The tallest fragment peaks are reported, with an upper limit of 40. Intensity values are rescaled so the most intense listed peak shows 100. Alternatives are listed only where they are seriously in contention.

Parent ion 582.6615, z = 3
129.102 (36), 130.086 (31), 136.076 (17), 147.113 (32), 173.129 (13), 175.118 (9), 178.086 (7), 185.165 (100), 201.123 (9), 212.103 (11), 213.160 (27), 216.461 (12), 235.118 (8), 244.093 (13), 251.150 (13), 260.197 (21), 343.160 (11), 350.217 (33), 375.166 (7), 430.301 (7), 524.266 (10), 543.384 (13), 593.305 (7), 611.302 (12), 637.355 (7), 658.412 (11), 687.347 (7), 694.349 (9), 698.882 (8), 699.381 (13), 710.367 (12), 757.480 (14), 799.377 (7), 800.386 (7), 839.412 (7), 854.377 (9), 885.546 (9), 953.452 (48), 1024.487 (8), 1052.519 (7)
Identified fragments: 185.165: a2, 129.102: y1-H2O, 350.217: b3, 147.113: y1, 130.086: y1-NH3, 213.160: b2, 260.197: y2, 136.076: imm(Y), 757.480: y7, 543.384: y5, 699.381: y12++ 13C, 251.150: int. LH, 212.103: int. PN, 343.160: int. QVD, 658.412: y6, 885.546: y8, 698.882: y12++, 235.118: int. HP, 430.301: y4, 375.166: int. PNY, 687.347: b12++
Suggested sequence: VLHPNYHQVDIGLIK
Match confidence: very strong, 99%
Mods: none
Precursor mass error: +0.1 ppm
Share of listed intensity explained: 67%
Cleavages seen: 10 of 14
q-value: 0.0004
Observed mass: 1744.963 Da
Specificity: one end was not made by the enzyme
Stretches of unproven order: V1-L2, P4-H7

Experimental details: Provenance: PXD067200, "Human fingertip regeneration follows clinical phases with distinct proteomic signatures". Organism(s): Homo sapiens. Experimental condition: material: wound fluid; clinical group: fingertip amputation wound; treatment: silicone finger cap. Proteins were digested with trypsin. Tandem mass spectra were obtained on Q Exactive HF.